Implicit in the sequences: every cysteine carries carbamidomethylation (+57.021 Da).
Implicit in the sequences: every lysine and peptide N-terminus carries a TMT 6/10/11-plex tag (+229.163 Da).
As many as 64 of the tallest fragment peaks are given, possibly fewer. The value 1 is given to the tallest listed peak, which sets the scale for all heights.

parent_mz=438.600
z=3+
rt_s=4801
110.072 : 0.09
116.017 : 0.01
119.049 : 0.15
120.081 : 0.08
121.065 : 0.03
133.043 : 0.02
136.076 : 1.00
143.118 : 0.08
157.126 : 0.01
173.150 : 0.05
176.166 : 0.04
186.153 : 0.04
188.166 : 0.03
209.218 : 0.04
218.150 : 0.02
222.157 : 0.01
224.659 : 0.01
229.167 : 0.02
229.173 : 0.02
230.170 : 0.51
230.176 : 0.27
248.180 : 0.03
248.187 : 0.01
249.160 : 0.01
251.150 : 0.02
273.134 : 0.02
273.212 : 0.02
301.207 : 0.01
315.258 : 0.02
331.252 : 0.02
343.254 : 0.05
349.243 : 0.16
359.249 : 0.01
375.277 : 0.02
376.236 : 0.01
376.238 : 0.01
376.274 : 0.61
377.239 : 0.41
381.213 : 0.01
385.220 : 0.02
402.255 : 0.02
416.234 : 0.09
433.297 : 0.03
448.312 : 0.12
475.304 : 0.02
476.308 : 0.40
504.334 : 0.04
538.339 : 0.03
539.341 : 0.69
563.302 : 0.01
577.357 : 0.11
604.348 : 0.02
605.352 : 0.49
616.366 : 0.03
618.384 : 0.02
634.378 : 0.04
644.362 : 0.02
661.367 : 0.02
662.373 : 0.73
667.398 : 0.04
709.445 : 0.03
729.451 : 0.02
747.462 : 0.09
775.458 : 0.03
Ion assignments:
* 376.27 = y1
* 539.34 = y2
* 709.45 = y4
* 377.24 = b1
* 476.31 = b2
* 605.35 = b3
* 662.37 = b4
* 775.46 = b5
* 359.25 = y1-NH3
* 644.36 = b4-H2O
* 349.24 = a1
* 448.31 = a2
* 577.36 = a3
* 634.38 = a4
* 747.46 = a5
* 120.08 = imm F
* 136.08 = imm Y
* 230.17 = intact tag
Suggested sequence: FVEGLYK
Assignment confidence: 0.50
Also possible: FVEGIYK, probability 0.50

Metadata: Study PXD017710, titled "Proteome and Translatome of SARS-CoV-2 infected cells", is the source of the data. Biological source: Homo sapiens. Experimental condition: run type: fraction series; material: cells; fraction: 6. Peptides were generated by digestion with trypsin. Run on Q Exactive HF, fragmented with HCD.